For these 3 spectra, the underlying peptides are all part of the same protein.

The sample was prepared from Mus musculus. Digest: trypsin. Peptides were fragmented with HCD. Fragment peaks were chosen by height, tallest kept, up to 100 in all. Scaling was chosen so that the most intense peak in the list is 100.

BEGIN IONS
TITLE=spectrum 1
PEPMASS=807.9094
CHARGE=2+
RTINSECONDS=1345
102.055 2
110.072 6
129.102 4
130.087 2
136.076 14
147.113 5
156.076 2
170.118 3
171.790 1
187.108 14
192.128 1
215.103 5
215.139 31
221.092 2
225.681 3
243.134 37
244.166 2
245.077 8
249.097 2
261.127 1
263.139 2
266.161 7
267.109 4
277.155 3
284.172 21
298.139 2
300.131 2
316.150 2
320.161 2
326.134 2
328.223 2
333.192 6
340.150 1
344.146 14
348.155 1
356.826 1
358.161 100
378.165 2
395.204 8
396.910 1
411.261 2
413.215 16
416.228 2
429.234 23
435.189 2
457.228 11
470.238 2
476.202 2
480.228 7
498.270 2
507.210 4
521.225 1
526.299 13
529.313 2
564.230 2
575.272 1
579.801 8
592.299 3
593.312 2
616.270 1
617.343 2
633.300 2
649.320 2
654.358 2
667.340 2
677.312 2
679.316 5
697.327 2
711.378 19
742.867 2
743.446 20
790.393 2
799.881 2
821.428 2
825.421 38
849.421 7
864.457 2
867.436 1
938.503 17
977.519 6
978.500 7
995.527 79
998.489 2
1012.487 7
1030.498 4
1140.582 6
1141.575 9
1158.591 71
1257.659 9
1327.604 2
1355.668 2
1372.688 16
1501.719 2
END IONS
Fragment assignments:
- y1 +K, 147.113
- y2 +H, 284.172
- y3 +E, 413.215
- y4 +I, 526.299
- y5 +Q, 654.358
- y6 +G, 711.378
- y7 +N, 825.421
- y8 +L, 938.503
- y9 +G, 995.527
- y9²⁺, 498.270
- y10 +Y, 1158.591
- y10²⁺, 579.801
- y11 +V, 1257.659
- y12 +D, 1372.688
- y13 +E, 1501.719
- b2 +IE, 243.134
- b3 +D, 358.161
- b4 +V, 457.228
- b6 +YG, 677.312
- b7 +L, 790.393
- y1-H2O, 129.102
- y1-NH3, 130.087
- y2-H2O, 266.161
- y3-H2O, 395.204
- y9-H2O, 977.519
- y9-NH3, 978.500
- y10-H2O, 1140.582
- y12-NH3, 1355.668
- b3-H2O, 340.150
- a2, 215.139
- a4, 429.234
- a6, 649.320
- int DV-CO, 187.108
- int DV, 215.103
- int YG, 221.092
- int ED, 245.077
- int EH-H2O, 249.097
- int VY, 263.139
- int EH, 267.109
- int NGQ, 300.131
- int VYG, 320.161
- int EDV-H2O, 326.134
- int EDV, 344.146
- int DVY, 378.165
- int DVYG, 435.189
- int EDVY, 507.210
- imm(E), 102.055
- imm(H), 110.072
- imm(Y), 136.076
Ranking:
1. IEDVYGLNGQIEHK (confidence 0.99)

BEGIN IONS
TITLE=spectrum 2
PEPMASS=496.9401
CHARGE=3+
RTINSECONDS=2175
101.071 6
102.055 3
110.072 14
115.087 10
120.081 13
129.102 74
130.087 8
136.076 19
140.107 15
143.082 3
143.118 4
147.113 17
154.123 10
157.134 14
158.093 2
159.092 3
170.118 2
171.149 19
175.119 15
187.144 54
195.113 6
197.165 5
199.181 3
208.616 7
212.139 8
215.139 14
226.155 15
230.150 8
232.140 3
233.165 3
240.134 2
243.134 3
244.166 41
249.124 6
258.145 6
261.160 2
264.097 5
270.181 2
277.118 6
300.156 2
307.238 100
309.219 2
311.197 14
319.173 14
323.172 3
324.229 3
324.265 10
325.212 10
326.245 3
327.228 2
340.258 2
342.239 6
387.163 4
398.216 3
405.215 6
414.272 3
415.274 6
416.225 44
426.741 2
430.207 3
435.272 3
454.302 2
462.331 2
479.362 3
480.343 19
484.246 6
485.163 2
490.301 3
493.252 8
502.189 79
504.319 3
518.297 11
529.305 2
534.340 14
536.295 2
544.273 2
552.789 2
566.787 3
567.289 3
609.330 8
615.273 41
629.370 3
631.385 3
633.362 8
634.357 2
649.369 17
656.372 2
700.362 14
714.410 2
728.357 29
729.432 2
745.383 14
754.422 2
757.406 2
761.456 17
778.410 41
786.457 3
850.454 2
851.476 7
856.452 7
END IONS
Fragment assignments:
- y1 +K, 147.113
- y2 +P, 244.166
- y4 +FL, 504.319
- y5 +E, 633.362
- y6 +K, 761.456
- b3 +RDD, 387.163
- b4 +D, 502.189
- b5 +I, 615.273
- b6 +I, 728.357
- b7 +K, 856.452
- b8²⁺ +E, 493.252
- b9²⁺ +F, 566.787
- y1-H2O, 129.102
- y1-NH3, 130.087
- y2-H2O, 226.155
- b4-NH3, 485.163
- b8-H2O²⁺, 484.246
- a6, 700.362
- int KEF, 405.215
- int IKEF, 518.297
- imm(E), 102.055
- imm(F), 120.081
- b9²⁺ isotope, 567.289
Ranking:
1. RDDDIIKEFLPK (confidence 0.99)

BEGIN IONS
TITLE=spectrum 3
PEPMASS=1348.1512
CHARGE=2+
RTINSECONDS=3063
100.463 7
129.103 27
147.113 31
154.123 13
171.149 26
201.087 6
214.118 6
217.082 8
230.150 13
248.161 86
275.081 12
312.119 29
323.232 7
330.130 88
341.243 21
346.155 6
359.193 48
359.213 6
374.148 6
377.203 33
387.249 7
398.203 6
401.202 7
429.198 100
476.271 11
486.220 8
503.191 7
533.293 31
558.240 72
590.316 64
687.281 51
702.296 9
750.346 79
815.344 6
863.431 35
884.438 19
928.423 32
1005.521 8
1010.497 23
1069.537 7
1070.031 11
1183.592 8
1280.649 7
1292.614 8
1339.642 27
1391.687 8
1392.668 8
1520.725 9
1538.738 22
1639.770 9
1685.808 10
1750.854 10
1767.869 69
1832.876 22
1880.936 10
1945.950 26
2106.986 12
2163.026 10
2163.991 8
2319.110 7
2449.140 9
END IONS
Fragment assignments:
- y1 +K, 147.113
- y2 +T, 248.161
- y3 +E, 377.203
- y4 +V, 476.271
- y5 +G, 533.293
- y6 +G, 590.316
- y7 +C[Carbamidomethyl], 750.346
- y8 +L, 863.431
- y9 +F, 1010.497
- y15, 1767.869
- y15²⁺, 884.438
- y16 +I, 1880.936
- y18²⁺ +EQ, 1069.537
- y20²⁺ +VE, 1183.592
- b2 +[Acetyl]-AS, 201.087
- b3 +E, 330.130
- b4 +V, 429.198
- b5 +E, 558.240
- b6 +E, 687.281
- b7 +Q, 815.344
- b8 +I, 928.423
- b11 +PVR, 1280.649
- b13 +EE, 1538.738
- b14 +F, 1685.808
- b15 +F, 1832.876
- b16 +L, 1945.950
- b18 +C[Carbamidomethyl]G, 2163.026
- b20 +GV, 2319.110
- y1-H2O, 129.103
- y2-H2O, 230.150
- y3-H2O, 359.193
- y15-NH3, 1750.854
- b3-H2O, 312.119
- b12-H2O, 1391.687
- b12-NH3, 1392.668
- b13-H2O, 1520.725
- a4, 401.202
- prec-NH3²⁺, 1339.642
- int GGV, 214.118
- int SE, 217.082
- int C[Carbamidomethyl]GG, 275.081
- int C[Carbamidomethyl]GGV, 374.148
- int VEEQ, 486.220
- y18²⁺ isotope, 1070.031
Ranking:
1. [Acetyl]-ASEVEEQIPVREEFFLC[Carbamidomethyl]GGVETK (confidence 0.99)

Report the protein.
Lipid droplet-associated hydrolase (Ldah, Q8BVA5).

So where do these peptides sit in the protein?
ASEVEEQIPVREEFFLCGGVETK (2-24), IEDVYGLNGQIEHK (107-120), RDDDIIKEFLPK (252-263).

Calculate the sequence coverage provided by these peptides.
Coverage: 49 of 326 residues, 15%.